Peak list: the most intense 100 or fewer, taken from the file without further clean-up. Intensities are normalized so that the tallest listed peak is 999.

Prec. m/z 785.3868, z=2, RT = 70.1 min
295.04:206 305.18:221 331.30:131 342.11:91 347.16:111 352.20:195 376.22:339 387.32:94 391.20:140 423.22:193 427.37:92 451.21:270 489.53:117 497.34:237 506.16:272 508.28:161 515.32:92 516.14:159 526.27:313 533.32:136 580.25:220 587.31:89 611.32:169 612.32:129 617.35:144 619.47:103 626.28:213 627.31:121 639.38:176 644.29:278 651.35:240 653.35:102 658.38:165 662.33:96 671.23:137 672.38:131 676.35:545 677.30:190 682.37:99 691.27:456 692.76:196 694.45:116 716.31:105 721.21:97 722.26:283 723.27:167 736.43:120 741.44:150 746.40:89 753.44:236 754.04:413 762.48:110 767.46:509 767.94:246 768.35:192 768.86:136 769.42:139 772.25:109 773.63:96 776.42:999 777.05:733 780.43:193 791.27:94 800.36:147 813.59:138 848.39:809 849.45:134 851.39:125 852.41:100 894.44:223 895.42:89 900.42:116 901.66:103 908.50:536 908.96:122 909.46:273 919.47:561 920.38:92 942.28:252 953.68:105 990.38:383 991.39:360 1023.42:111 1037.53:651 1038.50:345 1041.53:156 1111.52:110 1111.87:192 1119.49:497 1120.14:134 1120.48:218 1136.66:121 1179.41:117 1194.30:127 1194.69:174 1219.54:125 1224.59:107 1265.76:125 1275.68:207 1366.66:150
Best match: STTGSVEGAYQIATGK, 99%
Modifications: none
Error: -5.8 ppm
Explained intensity: 25%
Bond coverage: 11 of 15
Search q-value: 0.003
Observed mass: 1568.759 Da
Order taken from the database: S1-T2, T3-G4, Q11-I12, G15-K16
Assignments: {"776.42": "precursor-H2O^2", "1037.53": "y10", "908.50": "y9", "691.27": "y14^2", "1038.50": "y10+i", "376.22": "y4", "644.29": "b7-H2O", "305.18": "y3", "780.43": "y7", "1194.69": "b12", "1366.66": "b14", "617.35": "y6", "533.32": "b6", "1265.76": "b13", "851.39": "y8", "1136.66": "y11", "347.16": "b4", "662.33": "b7", "515.32": "b6-H2O"}

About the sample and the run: Origin (species): Prymnesium parvum. The protein sample was treated with trypsin for digestion. Fragmentation: CID; instrument: Orbitrap Fusion. Low-resolution MS/MS; allow 0.5 m/z on fragment masses.